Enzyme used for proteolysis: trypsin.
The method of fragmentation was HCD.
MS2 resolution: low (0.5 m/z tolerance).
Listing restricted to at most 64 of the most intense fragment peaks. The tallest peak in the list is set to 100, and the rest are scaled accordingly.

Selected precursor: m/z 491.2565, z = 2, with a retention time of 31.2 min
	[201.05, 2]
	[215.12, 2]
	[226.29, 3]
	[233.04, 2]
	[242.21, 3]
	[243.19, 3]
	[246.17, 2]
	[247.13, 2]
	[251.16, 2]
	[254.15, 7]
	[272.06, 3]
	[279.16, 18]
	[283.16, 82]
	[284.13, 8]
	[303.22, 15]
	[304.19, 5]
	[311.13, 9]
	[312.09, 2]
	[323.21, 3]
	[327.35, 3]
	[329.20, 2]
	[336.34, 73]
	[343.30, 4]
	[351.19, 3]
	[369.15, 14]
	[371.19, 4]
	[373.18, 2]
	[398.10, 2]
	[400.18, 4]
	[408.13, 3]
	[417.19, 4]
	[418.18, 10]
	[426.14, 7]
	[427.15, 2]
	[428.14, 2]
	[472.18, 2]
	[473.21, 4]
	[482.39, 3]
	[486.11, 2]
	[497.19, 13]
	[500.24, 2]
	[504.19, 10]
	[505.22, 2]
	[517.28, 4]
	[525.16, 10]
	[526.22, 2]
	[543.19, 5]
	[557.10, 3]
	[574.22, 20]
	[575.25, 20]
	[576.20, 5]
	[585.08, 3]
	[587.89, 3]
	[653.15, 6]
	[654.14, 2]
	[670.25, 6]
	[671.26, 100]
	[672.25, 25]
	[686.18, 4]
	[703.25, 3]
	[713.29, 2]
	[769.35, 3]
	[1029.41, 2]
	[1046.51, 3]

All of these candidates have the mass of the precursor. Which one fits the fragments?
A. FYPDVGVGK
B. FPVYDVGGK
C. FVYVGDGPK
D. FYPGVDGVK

Candidate D.

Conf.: near certain
Fragment ions:
| m/z | ion |
|---|---|
| 246.17 | y2+ |
| 283.16 | a2+ |
| 303.22 | y3+ |
| 311.13 | b2+ |
| 336.34 | y7++ |
| 400.18 | y4-H2O+ |
| 408.13 | b3+ |
| 418.18 | y4+ |
| 500.24 | y5-NH3+ |
| 517.28 | y5+ |
| 574.22 | y6+ |
| 671.26 | y7+ |
| 672.25 | y7+ isotope |